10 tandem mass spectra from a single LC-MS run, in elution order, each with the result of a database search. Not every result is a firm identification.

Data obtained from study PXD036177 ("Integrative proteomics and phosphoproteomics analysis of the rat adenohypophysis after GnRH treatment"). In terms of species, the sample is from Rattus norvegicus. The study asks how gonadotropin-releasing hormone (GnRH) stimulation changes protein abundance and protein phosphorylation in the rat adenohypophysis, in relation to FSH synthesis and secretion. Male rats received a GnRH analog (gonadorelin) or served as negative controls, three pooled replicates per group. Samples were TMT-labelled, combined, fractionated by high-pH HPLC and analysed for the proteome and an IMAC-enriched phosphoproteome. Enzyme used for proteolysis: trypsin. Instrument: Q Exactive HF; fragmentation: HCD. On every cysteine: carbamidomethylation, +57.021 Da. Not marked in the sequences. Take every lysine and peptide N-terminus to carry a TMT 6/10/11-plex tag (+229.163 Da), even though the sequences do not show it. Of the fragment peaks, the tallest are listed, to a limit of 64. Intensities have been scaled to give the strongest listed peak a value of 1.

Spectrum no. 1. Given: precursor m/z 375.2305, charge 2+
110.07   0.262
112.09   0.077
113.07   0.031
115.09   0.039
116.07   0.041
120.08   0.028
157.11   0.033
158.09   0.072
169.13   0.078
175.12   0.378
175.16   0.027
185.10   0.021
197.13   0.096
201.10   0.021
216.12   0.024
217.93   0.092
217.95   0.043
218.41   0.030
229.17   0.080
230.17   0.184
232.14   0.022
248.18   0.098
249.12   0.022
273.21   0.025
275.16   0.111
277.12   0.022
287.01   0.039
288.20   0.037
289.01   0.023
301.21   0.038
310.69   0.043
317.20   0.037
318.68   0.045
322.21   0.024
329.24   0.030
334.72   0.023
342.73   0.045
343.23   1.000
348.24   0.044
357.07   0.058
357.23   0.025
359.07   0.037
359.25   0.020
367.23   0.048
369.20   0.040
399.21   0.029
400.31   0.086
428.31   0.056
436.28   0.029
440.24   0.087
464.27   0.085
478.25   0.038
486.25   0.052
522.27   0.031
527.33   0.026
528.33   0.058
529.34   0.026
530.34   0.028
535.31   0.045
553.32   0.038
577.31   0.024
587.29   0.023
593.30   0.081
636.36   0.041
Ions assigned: none made
Top hit: unassigned
Precursor neutral mass: 748.446 Da
Some peaks fit a peptide that may have been co-isolated: SFATSSHR (3+), giving 175.12: y1; 399.21: y3; 464.27: b2; 486.25: y4; 535.31: b3; 587.29: y5; 636.36: b4

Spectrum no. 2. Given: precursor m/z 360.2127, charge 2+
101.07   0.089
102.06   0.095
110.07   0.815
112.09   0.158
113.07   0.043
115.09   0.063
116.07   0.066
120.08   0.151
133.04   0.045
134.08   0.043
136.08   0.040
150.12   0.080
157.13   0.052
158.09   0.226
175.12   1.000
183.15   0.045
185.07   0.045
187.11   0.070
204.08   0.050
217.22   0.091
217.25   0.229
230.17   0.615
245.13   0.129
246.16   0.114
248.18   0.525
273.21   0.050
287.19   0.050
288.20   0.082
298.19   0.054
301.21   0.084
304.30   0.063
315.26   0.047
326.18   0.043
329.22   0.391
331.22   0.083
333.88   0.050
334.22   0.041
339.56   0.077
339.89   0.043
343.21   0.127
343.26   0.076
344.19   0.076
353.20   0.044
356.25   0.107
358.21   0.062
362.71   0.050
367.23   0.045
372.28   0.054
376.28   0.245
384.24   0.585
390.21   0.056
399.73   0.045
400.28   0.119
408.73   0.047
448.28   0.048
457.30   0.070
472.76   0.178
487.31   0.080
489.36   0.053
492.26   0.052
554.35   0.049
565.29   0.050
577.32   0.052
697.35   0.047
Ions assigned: none made
Top hit: unknown
Precursor neutral mass: 718.411 Da

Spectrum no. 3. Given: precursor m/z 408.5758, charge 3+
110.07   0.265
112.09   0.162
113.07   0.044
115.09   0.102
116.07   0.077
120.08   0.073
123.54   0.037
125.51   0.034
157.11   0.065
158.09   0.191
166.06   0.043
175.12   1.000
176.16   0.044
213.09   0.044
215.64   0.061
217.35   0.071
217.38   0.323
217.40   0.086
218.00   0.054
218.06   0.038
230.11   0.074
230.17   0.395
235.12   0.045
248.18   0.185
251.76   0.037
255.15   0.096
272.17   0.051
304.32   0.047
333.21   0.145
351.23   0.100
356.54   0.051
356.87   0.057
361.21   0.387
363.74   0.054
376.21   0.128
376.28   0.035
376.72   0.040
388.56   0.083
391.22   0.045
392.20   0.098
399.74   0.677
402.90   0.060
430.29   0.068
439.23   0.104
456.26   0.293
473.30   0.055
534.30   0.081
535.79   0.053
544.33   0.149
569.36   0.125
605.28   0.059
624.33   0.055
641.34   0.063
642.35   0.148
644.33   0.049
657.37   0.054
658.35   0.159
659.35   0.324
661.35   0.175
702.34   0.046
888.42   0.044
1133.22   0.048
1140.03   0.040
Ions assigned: none made
Top hit: no peptide assigned
Precursor neutral mass: 1222.706 Da

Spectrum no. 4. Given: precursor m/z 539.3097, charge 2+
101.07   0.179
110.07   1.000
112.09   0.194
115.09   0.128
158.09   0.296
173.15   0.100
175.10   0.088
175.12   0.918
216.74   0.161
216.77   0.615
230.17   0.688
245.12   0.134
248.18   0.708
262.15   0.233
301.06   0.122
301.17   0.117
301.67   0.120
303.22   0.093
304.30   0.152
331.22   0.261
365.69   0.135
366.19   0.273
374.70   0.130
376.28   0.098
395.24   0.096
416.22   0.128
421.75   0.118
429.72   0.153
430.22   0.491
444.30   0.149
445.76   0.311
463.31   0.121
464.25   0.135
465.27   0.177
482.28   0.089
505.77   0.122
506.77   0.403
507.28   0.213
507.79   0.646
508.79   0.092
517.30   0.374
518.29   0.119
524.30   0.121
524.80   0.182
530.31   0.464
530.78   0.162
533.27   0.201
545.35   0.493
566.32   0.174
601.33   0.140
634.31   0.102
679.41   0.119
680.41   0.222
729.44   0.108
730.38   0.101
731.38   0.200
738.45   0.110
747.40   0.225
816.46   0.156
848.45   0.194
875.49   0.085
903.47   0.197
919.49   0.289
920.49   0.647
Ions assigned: none made
Top hit: no confident match
Precursor neutral mass: 1076.605 Da

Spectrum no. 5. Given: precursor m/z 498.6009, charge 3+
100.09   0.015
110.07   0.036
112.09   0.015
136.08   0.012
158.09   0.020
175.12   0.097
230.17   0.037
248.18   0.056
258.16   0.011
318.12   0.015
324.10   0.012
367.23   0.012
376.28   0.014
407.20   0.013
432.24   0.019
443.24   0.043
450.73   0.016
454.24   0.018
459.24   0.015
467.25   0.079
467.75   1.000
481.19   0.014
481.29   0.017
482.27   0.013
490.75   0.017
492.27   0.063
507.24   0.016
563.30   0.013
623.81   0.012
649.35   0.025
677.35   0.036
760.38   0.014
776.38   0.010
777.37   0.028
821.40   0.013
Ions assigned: 112.09: Imm-R-NH3; 158.09: y1-NH3; 175.12: y1; 230.17: cleaved tag; 467.25: y7²⁺; 649.35: y5
Top hit: EMAQRAFQQR - low, 55%
Precursor neutral mass: 1492.781 Da

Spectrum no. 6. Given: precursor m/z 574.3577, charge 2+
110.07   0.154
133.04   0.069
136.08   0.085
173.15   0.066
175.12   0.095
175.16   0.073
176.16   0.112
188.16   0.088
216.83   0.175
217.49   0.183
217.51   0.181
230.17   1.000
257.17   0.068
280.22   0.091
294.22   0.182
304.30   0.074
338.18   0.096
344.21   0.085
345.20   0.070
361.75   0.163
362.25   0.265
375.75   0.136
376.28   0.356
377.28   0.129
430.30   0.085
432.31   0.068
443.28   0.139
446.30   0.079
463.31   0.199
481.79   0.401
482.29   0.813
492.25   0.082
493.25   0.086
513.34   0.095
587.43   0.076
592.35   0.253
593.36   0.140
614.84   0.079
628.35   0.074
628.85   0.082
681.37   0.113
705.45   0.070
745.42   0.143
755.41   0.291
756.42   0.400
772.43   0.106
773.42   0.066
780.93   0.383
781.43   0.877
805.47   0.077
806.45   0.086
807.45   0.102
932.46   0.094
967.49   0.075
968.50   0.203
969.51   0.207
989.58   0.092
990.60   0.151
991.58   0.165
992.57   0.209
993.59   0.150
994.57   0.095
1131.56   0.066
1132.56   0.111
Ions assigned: none made
Top hit: no peptide assigned
Precursor neutral mass: 1146.701 Da

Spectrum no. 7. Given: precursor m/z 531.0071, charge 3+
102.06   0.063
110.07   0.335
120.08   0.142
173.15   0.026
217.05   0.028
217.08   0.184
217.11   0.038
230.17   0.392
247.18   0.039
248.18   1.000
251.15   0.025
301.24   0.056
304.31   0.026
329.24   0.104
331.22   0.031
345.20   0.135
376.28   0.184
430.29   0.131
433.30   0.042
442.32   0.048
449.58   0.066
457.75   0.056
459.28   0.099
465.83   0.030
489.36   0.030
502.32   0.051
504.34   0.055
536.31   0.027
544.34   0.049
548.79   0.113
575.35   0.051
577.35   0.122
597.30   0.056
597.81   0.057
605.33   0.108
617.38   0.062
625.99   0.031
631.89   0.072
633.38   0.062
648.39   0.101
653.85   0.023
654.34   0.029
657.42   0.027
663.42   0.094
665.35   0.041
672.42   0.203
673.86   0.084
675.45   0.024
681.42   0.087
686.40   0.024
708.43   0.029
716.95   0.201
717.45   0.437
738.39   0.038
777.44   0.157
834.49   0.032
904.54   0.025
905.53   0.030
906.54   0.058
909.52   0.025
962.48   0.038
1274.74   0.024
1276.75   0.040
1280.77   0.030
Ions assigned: none made
Top hit: unassigned
Precursor neutral mass: 1589.999 Da

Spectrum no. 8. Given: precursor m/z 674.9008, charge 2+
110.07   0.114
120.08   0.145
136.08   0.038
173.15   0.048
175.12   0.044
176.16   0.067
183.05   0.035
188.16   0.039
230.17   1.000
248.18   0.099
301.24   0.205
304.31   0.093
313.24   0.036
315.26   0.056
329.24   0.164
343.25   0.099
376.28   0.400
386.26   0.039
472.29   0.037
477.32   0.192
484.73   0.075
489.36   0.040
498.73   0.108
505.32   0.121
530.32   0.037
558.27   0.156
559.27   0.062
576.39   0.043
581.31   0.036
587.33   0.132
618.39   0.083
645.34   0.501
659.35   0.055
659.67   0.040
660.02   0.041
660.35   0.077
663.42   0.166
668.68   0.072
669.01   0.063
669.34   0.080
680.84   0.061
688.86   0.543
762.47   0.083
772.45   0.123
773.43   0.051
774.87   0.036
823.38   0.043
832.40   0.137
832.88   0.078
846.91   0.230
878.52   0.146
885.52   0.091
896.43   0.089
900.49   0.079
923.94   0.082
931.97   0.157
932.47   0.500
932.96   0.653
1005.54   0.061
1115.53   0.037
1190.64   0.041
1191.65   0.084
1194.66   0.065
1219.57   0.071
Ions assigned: 230.17: cleaved tag; 315.26: a1; 343.25: b1; 376.28: y1; 472.29: b2; 489.36: y2; 587.33: b3; 762.47: y4
Top hit: LEDICLK - very low, 35%
Precursor neutral mass: 1347.787 Da

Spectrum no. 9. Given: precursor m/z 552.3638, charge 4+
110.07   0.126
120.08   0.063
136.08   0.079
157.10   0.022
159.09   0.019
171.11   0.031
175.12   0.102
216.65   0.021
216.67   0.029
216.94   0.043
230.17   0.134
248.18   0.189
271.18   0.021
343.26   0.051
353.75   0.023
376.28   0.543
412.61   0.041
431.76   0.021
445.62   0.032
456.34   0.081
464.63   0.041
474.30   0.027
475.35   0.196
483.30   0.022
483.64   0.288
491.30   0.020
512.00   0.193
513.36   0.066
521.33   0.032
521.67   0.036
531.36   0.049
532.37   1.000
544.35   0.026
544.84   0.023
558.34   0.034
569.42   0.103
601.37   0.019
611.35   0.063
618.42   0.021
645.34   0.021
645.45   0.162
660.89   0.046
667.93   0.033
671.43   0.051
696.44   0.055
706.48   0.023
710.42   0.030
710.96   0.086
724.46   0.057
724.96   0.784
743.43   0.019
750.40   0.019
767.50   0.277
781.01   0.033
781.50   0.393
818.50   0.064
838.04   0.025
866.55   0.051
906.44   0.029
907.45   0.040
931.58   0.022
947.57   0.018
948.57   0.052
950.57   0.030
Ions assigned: 230.17: cleaved tag; 343.26: b1; 376.28: y1; 456.34: b2; 532.37: y2; 645.45: y3; 724.96: b10²⁺; 781.50: b11²⁺; 838.04: b12²⁺
Top hit: IIPPPGATKDILRK - very low, 30%
Precursor neutral mass: 2205.426 Da
Apparently also in the isolation window: NTILFLR (2+), giving 175.12: y1; 558.34: b3; 671.43: b4; 818.50: b5; 931.58: b6

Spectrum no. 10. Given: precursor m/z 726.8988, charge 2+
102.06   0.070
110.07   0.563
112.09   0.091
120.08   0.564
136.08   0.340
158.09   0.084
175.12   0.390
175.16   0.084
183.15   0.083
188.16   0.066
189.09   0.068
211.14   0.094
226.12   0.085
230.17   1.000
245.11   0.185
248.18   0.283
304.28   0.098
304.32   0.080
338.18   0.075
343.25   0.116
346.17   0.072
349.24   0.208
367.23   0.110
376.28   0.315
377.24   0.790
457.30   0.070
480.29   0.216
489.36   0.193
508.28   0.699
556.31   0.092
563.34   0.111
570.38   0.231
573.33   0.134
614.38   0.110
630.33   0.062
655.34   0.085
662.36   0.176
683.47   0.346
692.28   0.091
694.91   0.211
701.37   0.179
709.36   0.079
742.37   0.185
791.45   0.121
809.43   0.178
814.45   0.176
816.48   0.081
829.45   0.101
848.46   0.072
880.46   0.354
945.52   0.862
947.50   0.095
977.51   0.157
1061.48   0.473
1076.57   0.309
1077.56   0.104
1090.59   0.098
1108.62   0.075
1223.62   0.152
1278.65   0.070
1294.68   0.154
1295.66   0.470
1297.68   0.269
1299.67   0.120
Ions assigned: none made
Top hit: none found
Precursor neutral mass: 1451.783 Da